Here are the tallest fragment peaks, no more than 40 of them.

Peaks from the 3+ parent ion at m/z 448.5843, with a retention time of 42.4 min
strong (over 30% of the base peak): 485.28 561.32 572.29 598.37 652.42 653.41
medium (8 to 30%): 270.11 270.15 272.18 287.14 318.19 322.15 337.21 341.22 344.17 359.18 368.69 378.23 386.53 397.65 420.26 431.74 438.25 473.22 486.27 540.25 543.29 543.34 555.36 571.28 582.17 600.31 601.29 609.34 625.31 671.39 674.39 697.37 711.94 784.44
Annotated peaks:
561.32	y4
674.39	y5 +L
571.28	b5
344.17	y2-NH3
378.23	y6-H2O 2+
438.25	b4-H2O
543.29	a5
ID: VNKNDVLSIWR 90%
Molecular formula: C60H98N18O17 | Theoretical neutral mass: 1342.7357 Da | Intensity explained: 25% | Cleavages seen: 3 of 10 | Protein: Lipoprotein (E1J06_13170, A0AAX2R576) | Protein positions: 91-101 | Neutral mass: 1342.731 Da

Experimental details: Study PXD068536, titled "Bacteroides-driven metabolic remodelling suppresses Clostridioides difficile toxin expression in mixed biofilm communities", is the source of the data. The specimen is from Phocaeicola dorei CL02T00C15. Sample details: strain: CL02T00C15; medium: SAB+ broth. enzyme=trypsin. Instrument | timsTOF Pro.